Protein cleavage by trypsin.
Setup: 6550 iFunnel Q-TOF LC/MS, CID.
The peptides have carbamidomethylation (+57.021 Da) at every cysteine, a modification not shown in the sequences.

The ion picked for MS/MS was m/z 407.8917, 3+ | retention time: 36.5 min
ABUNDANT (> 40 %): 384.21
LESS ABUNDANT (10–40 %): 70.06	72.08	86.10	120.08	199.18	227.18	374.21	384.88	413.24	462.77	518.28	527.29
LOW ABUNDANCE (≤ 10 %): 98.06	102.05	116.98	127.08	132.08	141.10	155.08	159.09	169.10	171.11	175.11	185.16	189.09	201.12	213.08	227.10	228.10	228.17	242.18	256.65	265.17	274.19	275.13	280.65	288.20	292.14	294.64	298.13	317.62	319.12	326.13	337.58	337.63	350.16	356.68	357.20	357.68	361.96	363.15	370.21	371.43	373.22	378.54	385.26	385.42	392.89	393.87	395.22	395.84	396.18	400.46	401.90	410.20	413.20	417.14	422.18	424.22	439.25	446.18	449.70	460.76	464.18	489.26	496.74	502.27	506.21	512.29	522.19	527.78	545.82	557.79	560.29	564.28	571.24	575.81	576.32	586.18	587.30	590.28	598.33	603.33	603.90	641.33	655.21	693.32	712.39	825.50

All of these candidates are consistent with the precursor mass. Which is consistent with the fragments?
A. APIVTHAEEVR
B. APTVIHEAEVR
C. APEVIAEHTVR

C.

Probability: 99%
Labelled peaks: 70.06 is Imm-P, 72.08 is Imm-V, 86.10 is Imm-L/I, 102.05 is Imm-E, 141.10 is a2, 169.10 is b2, 175.11 is y1, 256.65 is y4²⁺, 274.19 is y2, 298.13 is b3, 356.68 is y6²⁺, 384.21 is y10³⁺, 413.24 is y7²⁺, 424.22 is b8²⁺, 439.25 is int PEVI, 462.77 is y8²⁺, 512.29 is y4, 518.28 is y9-H2O²⁺, 527.29 is y9²⁺, 575.81 is y10²⁺, 641.33 is y5